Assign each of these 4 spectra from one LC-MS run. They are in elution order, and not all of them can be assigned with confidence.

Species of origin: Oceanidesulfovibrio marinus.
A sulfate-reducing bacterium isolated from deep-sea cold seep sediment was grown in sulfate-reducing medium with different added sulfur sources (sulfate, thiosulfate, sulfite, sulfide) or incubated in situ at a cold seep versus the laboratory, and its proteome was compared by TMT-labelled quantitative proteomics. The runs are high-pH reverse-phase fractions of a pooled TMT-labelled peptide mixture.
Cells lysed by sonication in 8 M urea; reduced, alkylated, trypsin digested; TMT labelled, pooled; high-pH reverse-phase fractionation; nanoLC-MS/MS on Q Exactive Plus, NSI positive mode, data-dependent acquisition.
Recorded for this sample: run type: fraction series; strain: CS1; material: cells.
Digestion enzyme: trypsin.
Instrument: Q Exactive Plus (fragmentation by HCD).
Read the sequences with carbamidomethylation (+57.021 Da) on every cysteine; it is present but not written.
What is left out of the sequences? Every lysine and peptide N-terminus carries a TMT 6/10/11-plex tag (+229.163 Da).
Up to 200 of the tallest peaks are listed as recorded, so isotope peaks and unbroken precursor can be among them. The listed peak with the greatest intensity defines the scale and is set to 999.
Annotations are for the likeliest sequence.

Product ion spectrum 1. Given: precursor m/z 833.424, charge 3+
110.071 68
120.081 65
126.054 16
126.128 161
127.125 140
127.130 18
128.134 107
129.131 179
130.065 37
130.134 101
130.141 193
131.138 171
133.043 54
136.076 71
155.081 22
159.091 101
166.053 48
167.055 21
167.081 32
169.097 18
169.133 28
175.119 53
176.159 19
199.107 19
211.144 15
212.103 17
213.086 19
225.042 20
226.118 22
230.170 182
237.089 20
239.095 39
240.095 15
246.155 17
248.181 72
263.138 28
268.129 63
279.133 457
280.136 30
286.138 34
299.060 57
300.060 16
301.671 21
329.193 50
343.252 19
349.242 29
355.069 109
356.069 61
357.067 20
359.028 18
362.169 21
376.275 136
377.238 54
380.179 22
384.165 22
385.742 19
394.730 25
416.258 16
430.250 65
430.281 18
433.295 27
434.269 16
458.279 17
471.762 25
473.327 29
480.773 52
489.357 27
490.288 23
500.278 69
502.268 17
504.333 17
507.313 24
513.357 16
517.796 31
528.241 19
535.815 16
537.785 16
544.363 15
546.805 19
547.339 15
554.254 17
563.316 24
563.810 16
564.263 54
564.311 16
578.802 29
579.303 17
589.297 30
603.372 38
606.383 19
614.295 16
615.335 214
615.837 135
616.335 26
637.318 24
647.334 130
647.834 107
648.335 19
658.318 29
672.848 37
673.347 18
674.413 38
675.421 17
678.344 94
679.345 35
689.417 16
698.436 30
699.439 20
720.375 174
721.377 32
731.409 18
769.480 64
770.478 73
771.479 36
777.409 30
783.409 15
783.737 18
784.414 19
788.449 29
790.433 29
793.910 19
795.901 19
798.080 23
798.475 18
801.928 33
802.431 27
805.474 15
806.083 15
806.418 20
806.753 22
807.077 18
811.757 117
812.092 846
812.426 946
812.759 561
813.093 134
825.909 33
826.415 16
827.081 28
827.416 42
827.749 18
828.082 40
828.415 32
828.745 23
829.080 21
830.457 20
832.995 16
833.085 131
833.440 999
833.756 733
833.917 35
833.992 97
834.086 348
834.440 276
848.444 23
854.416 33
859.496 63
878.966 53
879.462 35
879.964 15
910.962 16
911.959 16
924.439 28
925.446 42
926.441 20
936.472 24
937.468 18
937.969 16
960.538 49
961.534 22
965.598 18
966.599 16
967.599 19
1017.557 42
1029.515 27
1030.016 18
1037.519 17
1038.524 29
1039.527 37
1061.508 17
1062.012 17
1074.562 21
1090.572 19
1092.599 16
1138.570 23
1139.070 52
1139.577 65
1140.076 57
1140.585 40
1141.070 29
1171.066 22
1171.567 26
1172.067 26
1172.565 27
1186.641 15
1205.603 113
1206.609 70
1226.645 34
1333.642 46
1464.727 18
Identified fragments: none made
Top hit: unknown

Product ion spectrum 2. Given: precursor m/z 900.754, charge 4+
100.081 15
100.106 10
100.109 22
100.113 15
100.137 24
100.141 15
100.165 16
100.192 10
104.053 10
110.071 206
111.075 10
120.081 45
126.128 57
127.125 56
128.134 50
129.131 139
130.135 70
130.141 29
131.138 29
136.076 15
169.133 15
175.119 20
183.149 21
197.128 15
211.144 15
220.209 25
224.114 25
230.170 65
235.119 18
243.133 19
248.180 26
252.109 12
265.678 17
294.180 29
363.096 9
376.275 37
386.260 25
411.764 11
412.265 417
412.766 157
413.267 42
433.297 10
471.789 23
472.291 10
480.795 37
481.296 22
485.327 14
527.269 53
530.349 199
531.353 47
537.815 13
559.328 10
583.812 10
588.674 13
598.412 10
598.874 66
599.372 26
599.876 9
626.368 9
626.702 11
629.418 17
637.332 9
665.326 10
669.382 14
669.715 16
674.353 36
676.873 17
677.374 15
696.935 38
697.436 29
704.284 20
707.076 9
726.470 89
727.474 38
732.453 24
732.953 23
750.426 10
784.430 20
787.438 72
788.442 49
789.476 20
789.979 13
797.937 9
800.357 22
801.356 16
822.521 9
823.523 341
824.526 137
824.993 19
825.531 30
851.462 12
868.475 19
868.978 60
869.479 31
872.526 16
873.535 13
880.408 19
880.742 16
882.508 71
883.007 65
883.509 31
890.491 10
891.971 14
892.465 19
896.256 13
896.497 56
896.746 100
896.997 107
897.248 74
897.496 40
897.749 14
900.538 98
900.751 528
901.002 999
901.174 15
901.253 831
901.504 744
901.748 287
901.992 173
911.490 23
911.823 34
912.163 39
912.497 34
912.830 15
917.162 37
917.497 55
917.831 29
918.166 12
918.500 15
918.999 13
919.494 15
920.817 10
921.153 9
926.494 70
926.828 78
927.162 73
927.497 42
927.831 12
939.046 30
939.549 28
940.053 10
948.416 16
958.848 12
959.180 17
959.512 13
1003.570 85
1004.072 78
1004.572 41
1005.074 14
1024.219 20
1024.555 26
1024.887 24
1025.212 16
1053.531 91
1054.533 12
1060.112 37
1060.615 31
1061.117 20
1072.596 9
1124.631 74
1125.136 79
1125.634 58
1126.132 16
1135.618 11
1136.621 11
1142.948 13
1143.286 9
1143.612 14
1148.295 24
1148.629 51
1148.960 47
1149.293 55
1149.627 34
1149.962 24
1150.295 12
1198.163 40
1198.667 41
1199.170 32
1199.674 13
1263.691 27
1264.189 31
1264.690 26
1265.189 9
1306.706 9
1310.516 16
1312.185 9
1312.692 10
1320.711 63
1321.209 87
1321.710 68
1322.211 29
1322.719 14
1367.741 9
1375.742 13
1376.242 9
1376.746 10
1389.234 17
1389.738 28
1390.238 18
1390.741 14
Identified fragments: 901.002: precursor⁴⁺ M+1 | 901.253: precursor⁴⁺ M+2 | 901.504: precursor⁴⁺ M+3 | 900.751: precursor⁴⁺ | 412.265: y6²⁺ | 823.523: y6 | 110.071: H immonium | 530.349: y3 | 412.766: y6²⁺ M+1 | 129.131: tag reporter | 824.526: y6 M+1 | 896.997: precursor-NH3⁴⁺ M+2 | 896.746: precursor-NH3⁴⁺ M+1 | 726.470: y5 | 1321.209: b21²⁺ M+1 | 1003.570: b16²⁺ | 1125.136: b18²⁺ M+1 | 1004.072: b16²⁺ M+1 | 926.828: b22³⁺ M+1 | 1124.631: b18²⁺ | 897.248: precursor-NH3⁴⁺ M+3 | 927.162: b22³⁺ M+2 | 882.508: b14²⁺ | 130.135: tag reporter | 926.494: b22³⁺ | 1321.710: b21²⁺ M+2 | 598.874: b8²⁺ | 883.007: b14²⁺ M+1 | 230.170: tag ion | 1320.711: b21²⁺ | 1125.634: b18²⁺ M+2 | 126.128: tag reporter | 127.125: tag reporter | 896.497: precursor-NH3⁴⁺ | 128.134: tag reporter | 531.353: y3 M+1 | 120.081: F immonium | 413.267: y6²⁺ M+2 | 927.497: b22³⁺ M+3 | 1004.572: b16²⁺ M+2 | 1198.667: b19²⁺ M+1 | 1198.163: b19²⁺ | 696.935: b10²⁺ | 727.474: y5 M+1 | 480.795: y7²⁺ | 376.275: y1 | 1060.112: b17²⁺ | 1199.170: b19²⁺ M+2 | 1264.189: b20²⁺ M+1 | 1060.615: b17²⁺ M+1 | 883.509: b14²⁺ M+2 | 939.046: b15²⁺ | 825.531: y6 M+2 | 1322.211: b21²⁺ M+3 | 130.141: tag reporter | 697.436: b10²⁺ M+1 | 131.138: tag reporter | 294.180: int PPV | 1389.738: b22²⁺ M+1 | 939.549: b15²⁺ M+1 | 1263.691: b20²⁺ | 599.372: b8²⁺ M+1 | 1264.690: b20²⁺ M+2 | 1024.555: b25³⁺ M+1 | 224.114: int NH-CO | 386.260: b2 | 732.453: b11²⁺ | 1024.887: b25³⁺ M+2 | 732.953: b11²⁺ M+1 | 481.296: y7²⁺ M+1 | 1061.117: b17²⁺ M+2 | 1024.219: b25³⁺ | 789.476: b12²⁺ | 243.133: int LE | 824.993: b13²⁺ | 1390.238: b22²⁺ M+2 | 235.119: int HP | 265.678: y3²⁺ | 959.180: b23³⁺ M+1 | 676.873: y10²⁺ | 629.418: y4 | 1389.234: b22²⁺ | 1025.212: b25³⁺ M+3 | 1126.132: b18²⁺ M+3 | 197.128: int PV | 677.374: y10²⁺ M+1 | 169.133: int PV-CO | 485.327: b3 | 1390.741: b22²⁺ M+3 | 1005.074: b16²⁺ M+3 | 896.256: precursor-H2O⁴⁺ | 537.815: y8²⁺ | 1199.674: b19²⁺ M+3 | 959.512: b23³⁺ M+2 | 789.979: b12²⁺ M+1 | 958.848: b23³⁺ | 252.109: int NH | 1312.692: b21-NH3²⁺ M+1 | 598.412: b4 | 111.075: H immonium M+1 | 104.053: M immonium | 433.297: y2 | 940.053: b15²⁺ M+2 | 797.937: y12²⁺ | 599.876: b8²⁺ M+2 | 1265.189: b20²⁺ M+3 | 1312.185: b21-NH3²⁺
Top hit: GVVLS[-18.0106]DGKPVANADLEIEFMNHPPVPGK
ID confidence: toss-up, 45%
Next best: GVVLSD[-18.0106]GKPVANADLEIEFMNHPPVPGK [toss-up, 40%]
The doubt is over which residue is modified.

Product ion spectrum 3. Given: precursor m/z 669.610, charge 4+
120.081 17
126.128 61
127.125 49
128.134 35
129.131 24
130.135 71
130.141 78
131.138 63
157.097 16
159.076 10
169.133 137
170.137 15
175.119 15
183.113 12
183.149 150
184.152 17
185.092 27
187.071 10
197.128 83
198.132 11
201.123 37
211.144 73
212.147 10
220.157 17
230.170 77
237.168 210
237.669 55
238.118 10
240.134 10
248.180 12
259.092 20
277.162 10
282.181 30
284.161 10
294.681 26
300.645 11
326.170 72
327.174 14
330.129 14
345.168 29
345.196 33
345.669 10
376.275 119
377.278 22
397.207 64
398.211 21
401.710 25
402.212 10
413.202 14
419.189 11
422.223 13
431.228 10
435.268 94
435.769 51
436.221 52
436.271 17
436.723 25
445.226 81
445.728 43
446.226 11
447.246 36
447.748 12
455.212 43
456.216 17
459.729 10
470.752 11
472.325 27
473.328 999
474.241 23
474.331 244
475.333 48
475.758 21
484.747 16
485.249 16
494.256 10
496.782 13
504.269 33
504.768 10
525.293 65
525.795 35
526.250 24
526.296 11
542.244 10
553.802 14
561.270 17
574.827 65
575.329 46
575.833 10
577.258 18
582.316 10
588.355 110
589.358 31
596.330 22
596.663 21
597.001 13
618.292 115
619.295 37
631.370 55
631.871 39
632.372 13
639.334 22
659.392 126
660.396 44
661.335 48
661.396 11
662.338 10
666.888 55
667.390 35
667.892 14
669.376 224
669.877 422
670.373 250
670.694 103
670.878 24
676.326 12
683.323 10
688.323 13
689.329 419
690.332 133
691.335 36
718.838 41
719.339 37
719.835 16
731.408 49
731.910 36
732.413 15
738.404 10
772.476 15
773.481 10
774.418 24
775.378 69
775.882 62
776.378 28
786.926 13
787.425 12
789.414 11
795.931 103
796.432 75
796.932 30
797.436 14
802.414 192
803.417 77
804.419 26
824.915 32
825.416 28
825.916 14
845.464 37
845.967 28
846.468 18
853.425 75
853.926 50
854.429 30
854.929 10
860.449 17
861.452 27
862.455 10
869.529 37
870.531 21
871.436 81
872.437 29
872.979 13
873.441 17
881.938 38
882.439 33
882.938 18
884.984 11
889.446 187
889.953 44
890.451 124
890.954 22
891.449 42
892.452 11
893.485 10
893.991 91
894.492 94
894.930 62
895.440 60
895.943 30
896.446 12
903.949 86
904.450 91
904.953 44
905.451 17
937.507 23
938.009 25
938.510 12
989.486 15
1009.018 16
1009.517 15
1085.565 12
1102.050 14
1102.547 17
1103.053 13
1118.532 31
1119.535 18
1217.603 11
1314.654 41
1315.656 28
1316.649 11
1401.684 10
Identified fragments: none made
Top hit: none found

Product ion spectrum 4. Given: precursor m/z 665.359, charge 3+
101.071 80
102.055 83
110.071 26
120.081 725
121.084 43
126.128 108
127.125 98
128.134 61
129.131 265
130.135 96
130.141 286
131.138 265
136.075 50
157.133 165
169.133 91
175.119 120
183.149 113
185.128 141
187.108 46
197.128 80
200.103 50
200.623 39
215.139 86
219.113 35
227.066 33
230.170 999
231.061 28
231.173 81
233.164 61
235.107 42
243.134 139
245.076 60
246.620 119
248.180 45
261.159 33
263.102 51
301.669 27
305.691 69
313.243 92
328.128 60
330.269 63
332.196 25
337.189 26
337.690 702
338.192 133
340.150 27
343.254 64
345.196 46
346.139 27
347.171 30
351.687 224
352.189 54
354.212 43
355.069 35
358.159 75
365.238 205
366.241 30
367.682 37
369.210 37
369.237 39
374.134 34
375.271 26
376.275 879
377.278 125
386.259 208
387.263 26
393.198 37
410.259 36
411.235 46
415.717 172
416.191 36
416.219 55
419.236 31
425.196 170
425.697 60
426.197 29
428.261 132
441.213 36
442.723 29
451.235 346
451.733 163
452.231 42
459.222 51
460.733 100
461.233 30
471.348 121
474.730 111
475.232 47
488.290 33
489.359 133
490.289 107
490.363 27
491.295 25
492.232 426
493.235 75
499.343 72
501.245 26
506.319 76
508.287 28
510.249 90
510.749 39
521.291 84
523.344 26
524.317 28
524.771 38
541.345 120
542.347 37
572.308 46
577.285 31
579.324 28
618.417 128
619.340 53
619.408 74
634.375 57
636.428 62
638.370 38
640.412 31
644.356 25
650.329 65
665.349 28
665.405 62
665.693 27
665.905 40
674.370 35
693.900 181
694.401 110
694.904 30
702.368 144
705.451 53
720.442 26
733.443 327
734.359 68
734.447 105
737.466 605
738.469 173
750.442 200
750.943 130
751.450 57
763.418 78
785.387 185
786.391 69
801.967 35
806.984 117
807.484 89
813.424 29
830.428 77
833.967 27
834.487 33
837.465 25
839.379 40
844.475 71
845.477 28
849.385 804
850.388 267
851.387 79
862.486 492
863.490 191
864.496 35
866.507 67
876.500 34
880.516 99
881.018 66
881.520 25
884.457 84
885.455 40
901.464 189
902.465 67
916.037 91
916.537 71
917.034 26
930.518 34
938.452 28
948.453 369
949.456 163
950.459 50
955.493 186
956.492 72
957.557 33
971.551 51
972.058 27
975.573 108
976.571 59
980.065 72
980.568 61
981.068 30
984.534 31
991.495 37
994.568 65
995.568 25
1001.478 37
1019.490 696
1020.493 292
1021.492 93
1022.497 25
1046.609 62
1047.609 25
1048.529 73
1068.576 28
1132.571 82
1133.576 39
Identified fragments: 230.170: tag ion | 376.275: y1 | 849.385: b5 | 120.081: F immonium | 1019.490: b7 | 862.486: y5 | 948.453: b6 | 733.443: y4 | 1020.493: b7 M+1 | 130.141: tag reporter | 850.388: b5 M+1 | 129.131: tag reporter | 131.138: tag reporter | 863.490: y5 M+1 | 955.493: b7-CH4SO | 785.387: b5-CH4SO | 949.456: b6 M+1 | 489.359: y2 | 618.417: y3-H2O | 377.278: y1 M+1 | 471.348: y2-H2O | 126.128: tag reporter | 975.573: y6 | 490.289: b2 | 734.447: y4 M+1 | 127.125: tag reporter | 130.135: tag reporter | 1021.492: b7 M+2 | 884.457: b6-CH4SO | 102.055: E immonium | 1132.571: b8 | 231.173: tag ion M+1 | 851.387: b5 M+2 | 956.492: b7-CH4SO M+1 | 844.475: y5-H2O | 786.391: b5-CH4SO M+1 | 734.359: b4 | 343.254: b1 | 636.428: y3 | 1046.609: y7 | 128.134: tag reporter | 976.571: y6 M+1 | 950.459: b6 M+2 | 121.084: F immonium M+1 | 885.455: b6-CH4SO M+1 | 1133.576: b8 M+1 | 991.495: a7 | 1001.478: b7-H2O | 864.496: y5 M+2 | 374.134: int ED[-18.0106]F | 488.290: y6²⁺ | 957.557: y6-H2O | 1068.576: b8-CH4SO | 845.477: y5-H2O M+1 | 340.150: int LED[-18.0106] | 490.363: y2 M+1 | 491.295: b2 M+1 | 1022.497: b7 M+3 | 1047.609: y7 M+1
Top hit: LM[+15.9949]EDDVALED[-18.0106]FLK
ID confidence: very likely, 85%
Next best: anything else [long shot, 15%]
Elemental formula: C84[13C]8H146N16[15N]2O28S
Intensity explained: 48%
Cleavages seen: 11 of 12